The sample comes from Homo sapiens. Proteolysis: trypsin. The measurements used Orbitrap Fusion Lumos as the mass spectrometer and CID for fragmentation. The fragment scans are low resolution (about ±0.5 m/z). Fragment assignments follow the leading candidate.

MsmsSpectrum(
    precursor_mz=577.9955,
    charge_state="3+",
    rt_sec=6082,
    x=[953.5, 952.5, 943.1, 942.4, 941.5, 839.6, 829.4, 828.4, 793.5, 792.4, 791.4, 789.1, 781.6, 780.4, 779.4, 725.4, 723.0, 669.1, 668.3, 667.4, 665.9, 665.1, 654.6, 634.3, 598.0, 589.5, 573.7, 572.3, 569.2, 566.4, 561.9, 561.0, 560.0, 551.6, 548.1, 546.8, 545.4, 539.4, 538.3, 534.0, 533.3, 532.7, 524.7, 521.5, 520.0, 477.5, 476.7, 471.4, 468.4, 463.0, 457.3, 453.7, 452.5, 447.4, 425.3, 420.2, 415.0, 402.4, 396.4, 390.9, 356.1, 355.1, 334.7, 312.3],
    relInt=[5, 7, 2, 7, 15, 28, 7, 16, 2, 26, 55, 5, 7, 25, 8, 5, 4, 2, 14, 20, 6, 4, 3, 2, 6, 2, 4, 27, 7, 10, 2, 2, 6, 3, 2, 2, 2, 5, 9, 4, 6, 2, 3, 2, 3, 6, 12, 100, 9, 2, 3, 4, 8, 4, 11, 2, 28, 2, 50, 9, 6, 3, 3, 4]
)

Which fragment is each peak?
[(425.3, "y3+ +LHR"), (538.3, "y4+ +L"), (667.4, "y5+ +E"), (780.4, "y6+ +L"), (390.9, "y6++"), (447.4, "y7++ +I"), (725.4, "b4+"), (952.5, "b6+ +NI"), (476.7, "b6++"), (779.4, "b11++"), (572.3, "p-H2O+++"), (781.6, "y6+ isotope"), (953.5, "b6+ isotope")]

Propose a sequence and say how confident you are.
[TMTpro]-FSEGNILELLHR
Assignment confidence: 0.99
Other contenders: none

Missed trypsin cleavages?
None.

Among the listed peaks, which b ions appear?
b4, b6 and b11.

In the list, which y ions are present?
y3, y4, y5, y6 and y7.